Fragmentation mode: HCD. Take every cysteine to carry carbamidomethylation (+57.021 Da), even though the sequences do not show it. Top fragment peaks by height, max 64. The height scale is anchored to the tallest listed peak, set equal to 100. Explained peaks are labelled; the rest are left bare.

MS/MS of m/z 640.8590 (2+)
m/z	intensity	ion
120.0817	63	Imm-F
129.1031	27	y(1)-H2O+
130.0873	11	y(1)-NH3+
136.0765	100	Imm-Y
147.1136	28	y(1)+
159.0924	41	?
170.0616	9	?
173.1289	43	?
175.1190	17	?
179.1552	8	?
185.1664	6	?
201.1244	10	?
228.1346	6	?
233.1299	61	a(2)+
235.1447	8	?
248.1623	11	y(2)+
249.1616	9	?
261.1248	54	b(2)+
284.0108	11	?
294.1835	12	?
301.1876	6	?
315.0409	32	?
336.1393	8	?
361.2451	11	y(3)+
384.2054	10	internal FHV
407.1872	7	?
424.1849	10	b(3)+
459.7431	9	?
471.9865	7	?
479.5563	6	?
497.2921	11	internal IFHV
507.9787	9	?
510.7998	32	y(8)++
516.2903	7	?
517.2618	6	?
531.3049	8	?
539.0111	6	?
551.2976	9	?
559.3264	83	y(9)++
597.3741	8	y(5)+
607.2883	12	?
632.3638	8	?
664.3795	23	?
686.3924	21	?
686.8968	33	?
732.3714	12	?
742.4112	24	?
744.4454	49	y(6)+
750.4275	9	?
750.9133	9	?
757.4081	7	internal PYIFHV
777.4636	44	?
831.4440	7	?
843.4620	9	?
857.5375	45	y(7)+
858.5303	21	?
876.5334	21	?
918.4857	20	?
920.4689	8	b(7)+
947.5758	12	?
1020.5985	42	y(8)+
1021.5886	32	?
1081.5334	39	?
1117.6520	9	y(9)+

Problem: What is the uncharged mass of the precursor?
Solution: A neutral mass of 1279.703 Da follows from (m/z − 1.00728) × 2.

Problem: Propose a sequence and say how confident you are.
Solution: {"YPYIFHVLTK": "99%"}

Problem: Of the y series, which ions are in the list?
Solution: y1, y2, y3, y5, y6, y7, y8 and y9.